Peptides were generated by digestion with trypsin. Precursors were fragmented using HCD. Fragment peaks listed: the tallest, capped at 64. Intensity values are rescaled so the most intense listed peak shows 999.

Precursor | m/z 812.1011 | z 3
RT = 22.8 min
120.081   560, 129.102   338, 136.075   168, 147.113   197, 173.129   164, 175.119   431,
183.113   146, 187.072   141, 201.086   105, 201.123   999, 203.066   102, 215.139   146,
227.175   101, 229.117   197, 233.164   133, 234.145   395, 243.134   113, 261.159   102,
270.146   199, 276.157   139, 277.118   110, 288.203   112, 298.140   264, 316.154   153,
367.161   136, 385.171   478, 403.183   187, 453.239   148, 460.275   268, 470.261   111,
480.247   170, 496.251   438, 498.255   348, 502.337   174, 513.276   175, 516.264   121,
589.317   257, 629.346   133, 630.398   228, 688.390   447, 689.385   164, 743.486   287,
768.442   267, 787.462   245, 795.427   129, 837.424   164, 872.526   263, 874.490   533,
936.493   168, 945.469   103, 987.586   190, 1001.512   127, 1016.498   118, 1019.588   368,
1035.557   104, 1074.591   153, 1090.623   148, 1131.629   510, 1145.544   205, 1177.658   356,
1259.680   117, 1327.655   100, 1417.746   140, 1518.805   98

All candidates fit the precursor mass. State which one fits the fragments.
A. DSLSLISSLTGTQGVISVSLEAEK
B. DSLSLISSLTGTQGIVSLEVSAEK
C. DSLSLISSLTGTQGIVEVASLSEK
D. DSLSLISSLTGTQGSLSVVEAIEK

Answer: D

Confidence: 99%
Annotated peaks: y1-H2O 129.102, y1 147.113, b2 203.066, y2 276.157, b3-H2O 298.140, b3 316.154, b4-H2O 385.171, b4 403.183, y4 460.275, b5-H2O 498.255, b5 516.264, y5 589.317, b6 629.346, y6 688.390, y7 787.462, y8 874.490, y9 987.586, y10 1074.591, y11 1131.629, y12 1259.680, y14 1417.746, y15 1518.805